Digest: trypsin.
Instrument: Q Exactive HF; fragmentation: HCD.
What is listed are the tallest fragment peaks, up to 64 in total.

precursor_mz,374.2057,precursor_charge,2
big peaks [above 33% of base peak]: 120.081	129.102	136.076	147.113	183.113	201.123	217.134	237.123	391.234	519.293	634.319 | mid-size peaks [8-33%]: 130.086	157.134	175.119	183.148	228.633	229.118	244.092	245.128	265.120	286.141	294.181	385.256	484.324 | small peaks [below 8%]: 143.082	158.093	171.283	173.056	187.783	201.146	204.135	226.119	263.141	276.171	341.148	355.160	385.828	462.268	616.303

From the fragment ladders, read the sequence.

With m/z 374.2057 and charge 2+, the precursor has a neutral mass of 746.397 Da.

Take water plus a proton (19.018) as the start and read the y series from the C-terminus:
y1 147.113: +128.095 = K
y2 294.181: +147.068 = F
y3 391.234: +97.053 = P
y4 462.268: +71.034 = A
y5 519.293: +57.025 = G
y6 634.319: +115.026 = D
The whole peptide (MH+) lies 113.09 above the last y ion, matching L/I

b ions read from the N-terminal end; the starting point is a proton (1.007):
b2 229.118: +228.111 = a gap, perhaps D + L/I, or E + V, or M + P
b3 286.141: +57.023 = G

This spectrum was matched to LDGAPFK, which has a computed mass of 746.396 Da. The ladders do not distinguish L from I.

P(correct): 0.99
Peak identities:
120.081: imm F
129.102: y(1)-H2O
130.086: y(1)-NH3
147.113: y(1)
173.056: int(DG)
201.123: a(2)
217.134: int(PF-CO)
226.119: int(GAP)
229.118: b(2)
244.092: int(DGA)
245.128: int(PF)
276.171: y(2)-H2O
286.141: b(3)
294.181: y(2)
341.148: int(DGAP)
391.234: y(3)
462.268: y(4)
519.293: y(5)
616.303: y(6)-H2O
634.319: y(6)